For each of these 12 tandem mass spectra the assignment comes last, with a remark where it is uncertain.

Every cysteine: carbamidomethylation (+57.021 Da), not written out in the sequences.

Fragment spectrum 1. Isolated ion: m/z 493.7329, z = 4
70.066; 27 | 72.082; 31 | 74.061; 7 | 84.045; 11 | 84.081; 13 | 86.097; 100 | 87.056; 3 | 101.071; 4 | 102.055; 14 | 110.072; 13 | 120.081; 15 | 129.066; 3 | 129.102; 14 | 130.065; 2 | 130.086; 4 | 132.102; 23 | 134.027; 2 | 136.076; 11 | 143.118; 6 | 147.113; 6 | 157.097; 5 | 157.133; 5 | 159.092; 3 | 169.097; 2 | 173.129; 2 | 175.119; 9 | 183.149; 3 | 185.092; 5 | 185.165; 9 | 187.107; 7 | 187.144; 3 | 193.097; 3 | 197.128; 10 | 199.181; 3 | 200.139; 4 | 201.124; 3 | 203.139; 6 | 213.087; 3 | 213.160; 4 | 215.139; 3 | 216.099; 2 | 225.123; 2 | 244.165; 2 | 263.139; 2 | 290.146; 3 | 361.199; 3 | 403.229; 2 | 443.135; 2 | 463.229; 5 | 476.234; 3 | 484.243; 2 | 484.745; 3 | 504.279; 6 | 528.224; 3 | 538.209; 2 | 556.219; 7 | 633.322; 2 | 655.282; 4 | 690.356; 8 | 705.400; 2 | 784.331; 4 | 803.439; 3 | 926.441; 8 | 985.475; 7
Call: TDWNPSPGNQRAAQNMGK, probability 0.60 / something else, probability 0.40
Observed mass: 1970.902 Da
Fragment ions: 147.11 [y1 +K], 74.06 [y1 2+], 129.10 [y1-H2O], 130.09 [y1-NH3], 187.11 [y2-NH3], 70.07 [imm. P], 84.05 [imm. Q-NH3], 84.08 [imm. K-NH3], 87.06 [imm. N], 101.07 [imm. Q], 159.09 [imm. W]

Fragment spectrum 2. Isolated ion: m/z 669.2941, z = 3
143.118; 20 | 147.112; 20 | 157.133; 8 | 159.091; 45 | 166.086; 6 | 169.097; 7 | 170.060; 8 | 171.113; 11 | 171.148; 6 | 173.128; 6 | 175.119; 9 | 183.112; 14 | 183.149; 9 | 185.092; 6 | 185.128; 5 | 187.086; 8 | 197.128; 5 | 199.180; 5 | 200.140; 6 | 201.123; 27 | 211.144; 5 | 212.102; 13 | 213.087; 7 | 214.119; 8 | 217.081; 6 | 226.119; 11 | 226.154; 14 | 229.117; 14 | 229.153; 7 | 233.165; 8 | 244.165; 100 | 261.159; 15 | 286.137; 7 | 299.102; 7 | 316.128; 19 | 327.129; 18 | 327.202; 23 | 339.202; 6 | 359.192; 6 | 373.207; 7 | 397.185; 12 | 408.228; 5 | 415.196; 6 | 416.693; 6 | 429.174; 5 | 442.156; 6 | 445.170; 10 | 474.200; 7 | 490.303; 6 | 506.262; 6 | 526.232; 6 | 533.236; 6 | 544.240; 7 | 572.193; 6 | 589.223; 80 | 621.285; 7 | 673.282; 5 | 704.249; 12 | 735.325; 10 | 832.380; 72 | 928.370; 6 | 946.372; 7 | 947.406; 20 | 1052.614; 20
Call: EVWEETDGLDPNDFDPK, probability 0.99
Mods: none
Molecular formula: C88H124N20O34
Calculated monoisotopic mass: 2004.8589 Da
Explained intensity: 70%
Taxon: Mus musculus
Observed mass: 2004.860 Da
Fragment ions: 147.11 [y1 +K], 244.17 [y2 +P], 359.19 [y3 +D], 506.26 [y4 +F], 621.29 [y5 +D], 735.33 [y6 +N], 832.38 [y7 +P], 416.69 [y7 2+], 947.41 [y8 +D], 474.20 [y8 2+], 229.12 [b2 +EV], 415.20 [b3 +W], 544.24 [b4 +E], 673.28 [b5 +E], 946.37 [b8 +TDG], 226.15 [y2-H2O], 397.19 [b3-H2O], 526.23 [b4-H2O], 928.37 [b8-H2O], 201.12 [a2], 143.12 [int(GL-CO)], 171.11 [int(GL)], 185.09 [int(DP-CO)], 212.10 [int(PN)], 213.09 [int(DP)], 217.08 [int(TD)], 286.14 [int(DGL)], 316.13 [int(WE)], 327.13 [int(DPN)], 442.16 [int(DPND)], 445.17 [int(WEE)], 589.22 [int(PNDFD)], 159.09 [imm. W]

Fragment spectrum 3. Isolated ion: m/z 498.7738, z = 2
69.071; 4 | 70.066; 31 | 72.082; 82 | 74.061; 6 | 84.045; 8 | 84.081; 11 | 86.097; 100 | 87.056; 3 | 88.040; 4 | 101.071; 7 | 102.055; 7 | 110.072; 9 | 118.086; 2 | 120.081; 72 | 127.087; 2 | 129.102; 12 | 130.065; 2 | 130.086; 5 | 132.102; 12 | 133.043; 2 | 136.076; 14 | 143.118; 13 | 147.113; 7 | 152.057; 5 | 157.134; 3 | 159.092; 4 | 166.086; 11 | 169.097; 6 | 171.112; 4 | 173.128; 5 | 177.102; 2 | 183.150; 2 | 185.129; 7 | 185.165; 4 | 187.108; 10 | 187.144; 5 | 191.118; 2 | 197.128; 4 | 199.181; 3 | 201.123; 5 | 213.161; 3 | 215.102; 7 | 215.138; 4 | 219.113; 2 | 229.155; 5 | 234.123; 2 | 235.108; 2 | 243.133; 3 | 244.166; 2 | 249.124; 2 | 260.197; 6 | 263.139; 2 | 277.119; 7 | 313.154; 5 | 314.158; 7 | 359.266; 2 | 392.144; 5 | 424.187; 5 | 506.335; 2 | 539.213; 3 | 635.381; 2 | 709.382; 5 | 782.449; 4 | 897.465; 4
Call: VDFEFVLK, probability 0.99
Mods: none
Molecular formula: C49H73N9O13
Calculated monoisotopic mass: 995.5328 Da
Explained intensity: 64%
Taxon: Mus musculus
Observed mass: 995.533 Da
Fragment ions: 147.11 [y1 +K], 260.20 [y2 +L], 359.27 [y3 +V], 506.34 [y4 +F], 635.38 [y5 +E], 782.45 [y6 +F], 897.47 [y7 +D], 215.10 [b2 +VD], 129.10 [y1-H2O], 130.09 [y1-NH3], 187.11 [a2], 185.17 [int(VL-CO)], 213.16 [int(VL)], 249.12 [int(FE-CO)], 277.12 [int(FE)], 392.14 [int(DFE)], 424.19 [int(FEF)], 539.21 [int(DFEF)], 72.08 [imm. V], 84.05 [imm. E-H2O], 84.08 [imm. K-NH3], 86.10 [imm. L/I], 88.04 [imm. D], 102.06 [imm. E], 120.08 [imm. F]

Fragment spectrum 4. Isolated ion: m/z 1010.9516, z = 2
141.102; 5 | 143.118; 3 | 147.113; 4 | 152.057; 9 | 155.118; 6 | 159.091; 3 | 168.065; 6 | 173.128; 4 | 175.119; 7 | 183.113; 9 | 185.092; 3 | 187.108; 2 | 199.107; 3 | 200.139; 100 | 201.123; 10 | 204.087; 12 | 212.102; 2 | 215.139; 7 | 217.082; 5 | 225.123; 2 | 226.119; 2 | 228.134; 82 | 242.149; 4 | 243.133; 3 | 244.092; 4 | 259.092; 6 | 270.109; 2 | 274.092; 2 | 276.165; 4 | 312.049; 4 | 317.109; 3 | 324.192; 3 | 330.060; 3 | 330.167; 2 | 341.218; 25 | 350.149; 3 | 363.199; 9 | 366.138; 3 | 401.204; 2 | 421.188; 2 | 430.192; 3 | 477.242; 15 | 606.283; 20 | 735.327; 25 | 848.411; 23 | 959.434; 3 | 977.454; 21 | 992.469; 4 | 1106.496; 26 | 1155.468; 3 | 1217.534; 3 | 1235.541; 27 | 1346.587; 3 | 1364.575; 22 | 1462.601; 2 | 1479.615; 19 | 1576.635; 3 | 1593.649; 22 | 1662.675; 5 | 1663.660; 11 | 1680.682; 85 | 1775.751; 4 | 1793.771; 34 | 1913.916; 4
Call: LNPFSDEFDYDLAMSTR, probability 0.90
Mods: none
Molecular formula: C89H129N21O31S
Calculated monoisotopic mass: 2019.8884 Da
Explained intensity: 32%
Taxon: Mus musculus
Observed mass: 2019.889 Da
Fragment ions: 175.12 [y1 +R], 276.17 [y2 +T], 363.20 [y3 +S], 1793.77 [y15], 228.13 [b2 +LN], 1775.75 [y15-H2O], 200.14 [a2]

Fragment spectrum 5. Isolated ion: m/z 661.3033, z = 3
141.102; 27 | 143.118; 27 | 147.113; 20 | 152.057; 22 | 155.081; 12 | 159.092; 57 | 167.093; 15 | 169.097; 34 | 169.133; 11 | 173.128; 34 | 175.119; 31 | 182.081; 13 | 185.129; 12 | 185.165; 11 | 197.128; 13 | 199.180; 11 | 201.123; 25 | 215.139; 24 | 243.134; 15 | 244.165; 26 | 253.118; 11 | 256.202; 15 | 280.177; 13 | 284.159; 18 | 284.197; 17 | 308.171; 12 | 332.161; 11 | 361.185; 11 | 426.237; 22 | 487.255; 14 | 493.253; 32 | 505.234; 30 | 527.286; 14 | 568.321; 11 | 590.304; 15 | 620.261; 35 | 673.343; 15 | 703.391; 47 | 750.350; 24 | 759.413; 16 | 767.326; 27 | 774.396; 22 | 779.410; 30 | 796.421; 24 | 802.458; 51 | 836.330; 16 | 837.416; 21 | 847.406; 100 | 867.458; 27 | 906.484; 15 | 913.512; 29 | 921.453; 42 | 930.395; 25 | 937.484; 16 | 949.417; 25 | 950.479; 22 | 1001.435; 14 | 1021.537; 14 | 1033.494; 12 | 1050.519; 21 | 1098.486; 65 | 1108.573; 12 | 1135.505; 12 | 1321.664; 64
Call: RDEAGCFLWPGFGENAR, probability 0.90
Mods: only the fixed ones
Molecular formula: C87H124N26O26S
Calculated monoisotopic mass: 1980.8901 Da
Explained intensity: 18%
Taxon: Mus musculus
Observed mass: 1980.888 Da
Fragment ions: 175.12 [y1 +R], 750.35 [y7], 847.41 [y8 +P], 1033.49 [y9 +W], 836.33 [b7], 949.42 [b8 +L], 1135.51 [b9 +W], 159.09 [imm. W]

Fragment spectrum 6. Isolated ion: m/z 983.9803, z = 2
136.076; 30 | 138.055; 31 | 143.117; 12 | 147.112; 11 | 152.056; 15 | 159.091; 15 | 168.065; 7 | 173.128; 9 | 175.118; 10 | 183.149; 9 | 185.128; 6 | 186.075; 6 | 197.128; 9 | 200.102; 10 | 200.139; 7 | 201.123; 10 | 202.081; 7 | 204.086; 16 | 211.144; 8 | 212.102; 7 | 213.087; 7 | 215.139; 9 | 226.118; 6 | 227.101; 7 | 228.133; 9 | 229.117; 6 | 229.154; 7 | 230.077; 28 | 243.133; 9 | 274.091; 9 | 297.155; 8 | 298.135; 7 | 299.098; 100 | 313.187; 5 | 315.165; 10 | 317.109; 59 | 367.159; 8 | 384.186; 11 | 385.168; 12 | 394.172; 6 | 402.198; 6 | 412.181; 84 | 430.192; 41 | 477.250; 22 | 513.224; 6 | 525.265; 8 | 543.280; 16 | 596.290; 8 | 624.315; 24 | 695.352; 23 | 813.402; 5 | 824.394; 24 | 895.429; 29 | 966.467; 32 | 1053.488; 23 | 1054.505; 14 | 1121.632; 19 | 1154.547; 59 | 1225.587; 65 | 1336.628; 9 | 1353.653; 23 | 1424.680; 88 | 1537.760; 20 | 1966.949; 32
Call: DNSIIAQATSAAEAFCAVK, probability 0.99
Mods: only the fixed ones
Molecular formula: C83H135N23O30S
Calculated monoisotopic mass: 1965.9466 Da
Explained intensity: 74%
Taxon: Mus musculus
Observed mass: 1965.946 Da
Fragment ions: 147.11 [y1 +K], 477.25 [y4 +CAV], 624.32 [y5 +F], 695.35 [y6 +A], 824.39 [y7 +E], 895.43 [y8 +A], 966.47 [y9 +A], 1053.49 [y10 +S], 1154.55 [y11 +T], 1225.59 [y12 +A], 1353.65 [y13 +Q], 1424.68 [y14 +A], 1537.76 [y15 +I], 230.08 [b2 +DN], 317.11 [b3 +S], 430.19 [b4 +I], 543.28 [b5 +I], 813.40 [b8 +AQA], 229.15 [y2-NH3], 1336.63 [y13-NH3], 299.10 [b3-H2O], 412.18 [b4-H2O], 525.27 [b5-H2O], 1054.51 [b11-H2O], 202.08 [a2], 402.20 [a4], 1966.95 [prec], 173.13 [int(SI-CO)], 185.13 [int(IA)], 200.10 [int(AQ)], 201.12 [int(SI)], 297.16 [int(NSI-H2O)], 313.19 [int(IAQ)], 315.17 [int(NSI)]

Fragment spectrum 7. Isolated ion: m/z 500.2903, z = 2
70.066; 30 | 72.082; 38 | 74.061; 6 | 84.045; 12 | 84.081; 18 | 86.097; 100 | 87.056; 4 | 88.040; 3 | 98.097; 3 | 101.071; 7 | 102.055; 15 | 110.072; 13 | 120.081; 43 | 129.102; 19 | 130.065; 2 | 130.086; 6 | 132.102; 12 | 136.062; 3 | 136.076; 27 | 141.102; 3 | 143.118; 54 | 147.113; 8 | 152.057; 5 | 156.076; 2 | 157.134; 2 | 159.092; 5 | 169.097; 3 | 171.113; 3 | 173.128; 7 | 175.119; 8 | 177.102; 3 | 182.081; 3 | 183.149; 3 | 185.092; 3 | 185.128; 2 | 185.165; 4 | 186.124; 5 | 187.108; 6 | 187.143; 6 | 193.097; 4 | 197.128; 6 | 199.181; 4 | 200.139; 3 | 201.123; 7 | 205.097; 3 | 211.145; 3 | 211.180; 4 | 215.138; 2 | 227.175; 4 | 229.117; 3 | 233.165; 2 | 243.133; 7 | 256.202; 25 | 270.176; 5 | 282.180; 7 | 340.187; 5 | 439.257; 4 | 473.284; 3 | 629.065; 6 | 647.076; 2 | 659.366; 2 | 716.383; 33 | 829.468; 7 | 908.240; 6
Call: [+42.0106]-KIGAQVWR, probability 0.45 / K[+42.0106]IGAQVWR, probability 0.45
Taxon: Mus musculus
Observed mass: 998.566 Da
Fragment ions (top candidate): 175.12 [y1 +R], 659.37 [y5], 716.38 [y6 +G], 829.47 [y7 +I], 171.11 [b1 +[+42.0106]-K], 143.12 [a1], 256.20 [a2], 72.08 [imm. V], 84.05 [imm. Q-NH3], 84.08 [imm. K-NH3], 86.10 [imm. L/I], 101.07 [imm. Q], 159.09 [imm. W]

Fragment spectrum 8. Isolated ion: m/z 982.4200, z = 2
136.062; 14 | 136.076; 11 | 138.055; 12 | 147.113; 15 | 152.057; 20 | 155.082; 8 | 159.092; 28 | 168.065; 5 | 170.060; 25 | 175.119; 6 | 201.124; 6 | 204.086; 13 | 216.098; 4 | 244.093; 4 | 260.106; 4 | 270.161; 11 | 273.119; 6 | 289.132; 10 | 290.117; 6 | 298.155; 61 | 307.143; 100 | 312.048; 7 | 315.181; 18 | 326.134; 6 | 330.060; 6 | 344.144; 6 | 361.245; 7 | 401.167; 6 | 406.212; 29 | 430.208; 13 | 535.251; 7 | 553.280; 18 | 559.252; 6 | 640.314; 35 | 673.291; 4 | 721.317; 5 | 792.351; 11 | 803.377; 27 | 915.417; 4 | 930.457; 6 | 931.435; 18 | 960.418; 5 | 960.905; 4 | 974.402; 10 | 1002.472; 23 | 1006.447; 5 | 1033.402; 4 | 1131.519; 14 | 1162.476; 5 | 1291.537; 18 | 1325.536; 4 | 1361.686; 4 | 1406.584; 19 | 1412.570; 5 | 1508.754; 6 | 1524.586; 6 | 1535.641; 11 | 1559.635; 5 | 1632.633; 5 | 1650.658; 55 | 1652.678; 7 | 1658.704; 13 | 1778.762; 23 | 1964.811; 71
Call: WKDENCEAQYSFVCK, probability 0.99
Mods: only the fixed ones
Molecular formula: C85H122N22O28S2
Calculated monoisotopic mass: 1962.8240 Da
Explained intensity: 51%
Taxon: Mus musculus
Observed mass: 1962.825 Da
Fragment ions: 147.11 [y1 +K], 307.14 [y2 +C], 406.21 [y3 +V], 553.28 [y4 +F], 640.31 [y5 +S], 803.38 [y6 +Y], 931.44 [y7 +Q], 1002.47 [y8 +A], 1131.52 [y9 +E], 1291.54 [y10 +C], 315.18 [b2 +WK], 430.21 [b3 +D], 559.25 [b4 +E], 673.29 [b5 +N], 1033.40 [b8 +CEA], 289.13 [y2-H2O], 290.12 [y2-NH3], 1632.63 [y13-NH3], 298.16 [b2-NH3], 216.10 [int(EN-CO)], 244.09 [int(EN)], 260.11 [int(VC)], 136.08 [imm. Y], 159.09 [imm. W]

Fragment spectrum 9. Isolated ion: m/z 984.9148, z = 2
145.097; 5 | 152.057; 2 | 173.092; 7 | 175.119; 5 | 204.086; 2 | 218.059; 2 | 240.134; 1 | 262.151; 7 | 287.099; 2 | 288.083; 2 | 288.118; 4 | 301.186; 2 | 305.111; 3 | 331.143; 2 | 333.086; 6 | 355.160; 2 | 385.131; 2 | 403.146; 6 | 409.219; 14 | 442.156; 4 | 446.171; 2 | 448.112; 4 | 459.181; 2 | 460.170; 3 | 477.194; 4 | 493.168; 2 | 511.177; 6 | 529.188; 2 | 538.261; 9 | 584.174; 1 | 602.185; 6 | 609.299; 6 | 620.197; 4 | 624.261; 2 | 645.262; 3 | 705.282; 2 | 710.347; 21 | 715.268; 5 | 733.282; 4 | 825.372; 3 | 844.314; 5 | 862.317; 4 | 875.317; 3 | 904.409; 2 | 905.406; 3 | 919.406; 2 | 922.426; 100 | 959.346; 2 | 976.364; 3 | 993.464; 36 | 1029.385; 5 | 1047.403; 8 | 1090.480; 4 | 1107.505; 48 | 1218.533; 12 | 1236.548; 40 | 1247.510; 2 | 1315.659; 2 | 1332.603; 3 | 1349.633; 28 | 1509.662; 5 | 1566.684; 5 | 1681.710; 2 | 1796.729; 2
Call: TADDGCLENAPDTAEFSR, probability 0.99
Mods: only the fixed ones
Molecular formula: C79H121N23O34S
Calculated monoisotopic mass: 1967.8167 Da
Explained intensity: 91%
Taxon: Mus musculus
Observed mass: 1967.815 Da
Fragment ions: 175.12 [y1 +R], 262.15 [y2 +S], 409.22 [y3 +F], 538.26 [y4 +E], 609.30 [y5 +A], 710.35 [y6 +T], 825.37 [y7 +D], 922.43 [y8 +P], 993.46 [y9 +A], 1107.51 [y10 +N], 1236.55 [y11 +E], 1349.63 [y12 +L], 1509.66 [y13 +C], 1566.68 [y14 +G], 1681.71 [y15 +D], 1796.73 [y16 +D], 173.09 [b2 +TA], 288.12 [b3 +D], 403.15 [b4 +D], 460.17 [b5 +G], 620.20 [b6 +C], 733.28 [b7 +L], 862.32 [b8 +E], 976.36 [b9 +N], 1047.40 [b10 +A], 904.41 [y8-H2O], 905.41 [y8-NH3], 1090.48 [y10-NH3], 1218.53 [y11-H2O], 1332.60 [y12-NH3], 385.13 [b4-H2O], 442.16 [b5-H2O], 602.19 [b6-H2O], 715.27 [b7-H2O], 844.31 [b8-H2O], 959.35 [b9-NH3], 1029.39 [b10-H2O], 145.10 [a2], 705.28 [a7], 218.06 [int(GC)], 288.08 [int(DDG)], 331.14 [int(GCL)], 333.09 [int(DGC)], 446.17 [int(DGCL)], 448.11 [int(DDGC)]

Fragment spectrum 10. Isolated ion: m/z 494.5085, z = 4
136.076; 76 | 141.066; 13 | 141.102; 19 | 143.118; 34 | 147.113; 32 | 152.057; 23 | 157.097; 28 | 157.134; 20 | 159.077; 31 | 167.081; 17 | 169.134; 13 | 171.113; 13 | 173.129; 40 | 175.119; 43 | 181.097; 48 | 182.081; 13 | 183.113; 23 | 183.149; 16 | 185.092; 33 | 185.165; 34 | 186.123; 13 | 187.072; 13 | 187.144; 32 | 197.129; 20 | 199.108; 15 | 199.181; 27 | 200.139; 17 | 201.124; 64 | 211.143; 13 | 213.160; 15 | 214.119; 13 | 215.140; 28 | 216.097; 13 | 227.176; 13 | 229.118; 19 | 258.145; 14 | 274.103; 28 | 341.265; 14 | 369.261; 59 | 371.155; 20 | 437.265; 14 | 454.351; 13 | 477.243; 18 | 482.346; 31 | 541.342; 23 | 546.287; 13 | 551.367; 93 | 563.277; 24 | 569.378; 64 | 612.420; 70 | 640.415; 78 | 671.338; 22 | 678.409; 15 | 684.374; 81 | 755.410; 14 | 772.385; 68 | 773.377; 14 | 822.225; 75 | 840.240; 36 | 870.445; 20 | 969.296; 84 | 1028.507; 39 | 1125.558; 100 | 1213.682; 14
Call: SLATKEKDDHFESVQLK, probability 0.60 / something else, probability 0.40
Observed mass: 1974.005 Da
Fragment ions: 147.11 [y1 +K], 201.12 [b2 +SL], 1125.56 [b10], 563.28 [b10 2+], 183.11 [b2-H2O], 173.13 [a2]

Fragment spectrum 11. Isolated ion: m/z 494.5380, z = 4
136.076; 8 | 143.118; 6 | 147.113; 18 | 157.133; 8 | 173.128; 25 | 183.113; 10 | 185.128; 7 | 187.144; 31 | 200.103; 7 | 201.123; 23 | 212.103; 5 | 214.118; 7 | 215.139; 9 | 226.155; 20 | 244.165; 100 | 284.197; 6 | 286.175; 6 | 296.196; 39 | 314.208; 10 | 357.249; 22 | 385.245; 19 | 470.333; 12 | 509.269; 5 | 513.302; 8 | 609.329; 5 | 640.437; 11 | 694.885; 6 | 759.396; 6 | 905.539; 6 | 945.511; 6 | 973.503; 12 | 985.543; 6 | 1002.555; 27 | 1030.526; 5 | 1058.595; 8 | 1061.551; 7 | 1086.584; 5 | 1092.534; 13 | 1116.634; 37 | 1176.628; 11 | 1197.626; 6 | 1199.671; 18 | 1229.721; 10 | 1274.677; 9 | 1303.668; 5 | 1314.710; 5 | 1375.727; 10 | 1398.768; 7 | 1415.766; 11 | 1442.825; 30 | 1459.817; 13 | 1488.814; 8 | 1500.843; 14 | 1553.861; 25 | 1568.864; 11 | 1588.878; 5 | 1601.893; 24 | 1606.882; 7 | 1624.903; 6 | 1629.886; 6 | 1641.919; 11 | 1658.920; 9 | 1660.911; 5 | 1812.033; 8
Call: ISIEGNIAAGKSTFVNILK, probability 0.90
Mods: none
Molecular formula: C89H151N23O27
Calculated monoisotopic mass: 1974.1150 Da
Explained intensity: 32%
Taxon: Mus musculus
Observed mass: 1974.123 Da
Fragment ions: 147.11 [y1 +K], 187.14 [y3 2+ +IL], 244.17 [y4 2+ +N], 201.12 [b2 +IS], 314.21 [b3 +I], 1488.81 [b15], 183.11 [b2-H2O], 296.20 [b3-H2O], 173.13 [a2], 200.10 [int(AAG)]

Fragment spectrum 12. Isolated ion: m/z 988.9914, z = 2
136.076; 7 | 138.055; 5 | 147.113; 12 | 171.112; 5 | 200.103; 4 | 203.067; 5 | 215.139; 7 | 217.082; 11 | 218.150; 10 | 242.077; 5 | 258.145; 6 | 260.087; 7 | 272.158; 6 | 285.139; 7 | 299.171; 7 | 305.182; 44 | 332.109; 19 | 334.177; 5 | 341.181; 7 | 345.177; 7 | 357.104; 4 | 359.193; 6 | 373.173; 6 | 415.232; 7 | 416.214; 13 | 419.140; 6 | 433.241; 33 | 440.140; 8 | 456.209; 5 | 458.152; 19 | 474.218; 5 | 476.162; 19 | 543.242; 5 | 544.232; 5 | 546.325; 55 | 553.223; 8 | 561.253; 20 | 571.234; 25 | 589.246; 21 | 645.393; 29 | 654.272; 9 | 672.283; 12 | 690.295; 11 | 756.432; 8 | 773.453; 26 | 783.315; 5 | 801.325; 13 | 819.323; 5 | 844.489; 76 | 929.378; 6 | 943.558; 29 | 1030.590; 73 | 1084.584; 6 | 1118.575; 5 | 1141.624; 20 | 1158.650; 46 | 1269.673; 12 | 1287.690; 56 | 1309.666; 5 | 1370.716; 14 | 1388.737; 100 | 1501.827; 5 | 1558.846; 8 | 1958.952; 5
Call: TDDSGLTEQSVAQVLQSAK, probability 0.99
Mods: none
Molecular formula: C81H137N23O34
Calculated monoisotopic mass: 1975.9698 Da
Explained intensity: 88%
Taxon: Mus musculus
Observed mass: 1975.968 Da
Fragment ions: 147.11 [y1 +K], 218.15 [y2 +A], 305.18 [y3 +S], 433.24 [y4 +Q], 546.33 [y5 +L], 645.39 [y6 +V], 773.45 [y7 +Q], 844.49 [y8 +A], 943.56 [y9 +V], 1030.59 [y10 +S], 1158.65 [y11 +Q], 1287.69 [y12 +E], 1388.74 [y13 +T], 1501.83 [y14 +L], 1558.85 [y15 +G], 217.08 [b2 +TD], 332.11 [b3 +D], 419.14 [b4 +S], 476.16 [b5 +G], 589.25 [b6 +L], 690.30 [b7 +T], 415.23 [y4-H2O], 416.21 [y4-NH3], 756.43 [y7-NH3], 1141.62 [y11-NH3], 1269.67 [y12-H2O], 1370.72 [y13-H2O], 458.15 [b5-H2O], 571.23 [b6-H2O], 672.28 [b7-H2O], 801.33 [b8-H2O], 929.38 [b9-H2O], 561.25 [a6], 171.11 [int(GL)], 200.10 [int(AQ)], 203.07 [int(DS)], 215.14 [int(LT)], 242.08 [int(DSG-H2O)], 258.15 [int(SGL)], 260.09 [int(DSG)], 299.17 [int(VAQ)], 359.19 [int(SGLT)], 373.17 [int(DSGL)]

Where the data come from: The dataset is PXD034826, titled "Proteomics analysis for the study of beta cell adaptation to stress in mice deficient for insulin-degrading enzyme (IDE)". The specimen is from Mus musculus. Proteins were proteolysed with trypsin. Instrument of acquisition: timsTOF. Charge deconvolution was applied to those fragments whose charge was readable.